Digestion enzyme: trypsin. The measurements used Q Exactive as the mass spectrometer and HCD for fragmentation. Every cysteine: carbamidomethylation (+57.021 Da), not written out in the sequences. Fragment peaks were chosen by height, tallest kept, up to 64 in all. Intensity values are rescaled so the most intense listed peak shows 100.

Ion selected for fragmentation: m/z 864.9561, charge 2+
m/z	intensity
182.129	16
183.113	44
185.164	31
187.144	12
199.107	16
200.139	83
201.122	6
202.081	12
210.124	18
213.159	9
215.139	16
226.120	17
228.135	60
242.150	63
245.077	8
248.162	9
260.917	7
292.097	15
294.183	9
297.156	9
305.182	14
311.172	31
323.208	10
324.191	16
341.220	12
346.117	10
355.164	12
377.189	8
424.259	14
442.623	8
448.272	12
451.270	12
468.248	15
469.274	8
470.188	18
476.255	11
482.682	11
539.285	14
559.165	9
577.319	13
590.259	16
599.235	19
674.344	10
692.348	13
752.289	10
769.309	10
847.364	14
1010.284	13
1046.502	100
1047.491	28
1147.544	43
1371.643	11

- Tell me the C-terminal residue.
  That is lysine (K).

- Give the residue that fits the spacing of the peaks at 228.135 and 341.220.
  The gap equals 113.085 and corresponds to leucine or isoleucine (L/I), which has a residue mass of 113.084.

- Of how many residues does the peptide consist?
  Length: 15 residues.

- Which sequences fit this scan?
  QVIQLTPQEDESTLK (confidence 99%)

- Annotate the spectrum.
  int. VI-CO 185.164 | int. LT-CO 187.144 | int. TP 199.107 | a_2+ 200.139 | b_2-H2O+ 210.124 | int. VI 213.159 | int. LT 215.139 | int. PQ 226.120 | b_2+ 228.135 | int. IQ 242.150 | int. ED 245.077 | b_3-H2O+ 323.208 | b_3-NH3+ 324.191 | b_3+ 341.220 | int. PQE 355.164 | y_4+ 448.272 | b_4-H2O+ 451.270 | b_4+ 469.274 | int. PQED 470.188 | y_5+ 577.319 | int. PQEDE 599.235 | y_6-H2O+ 674.344 | y_6+ 692.348 | y_9+ 1046.502 | y_10+ 1147.544 | y_12-NH3+ 1371.643

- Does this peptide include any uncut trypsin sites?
  The peptide contains none.

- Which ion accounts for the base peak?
  Ion: y_9+. m/z: 1046.502. Corresponds to the last 9 residues (PQEDESTLK), charge 1+.

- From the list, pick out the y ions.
  y4, y5, y6, y9 and y10.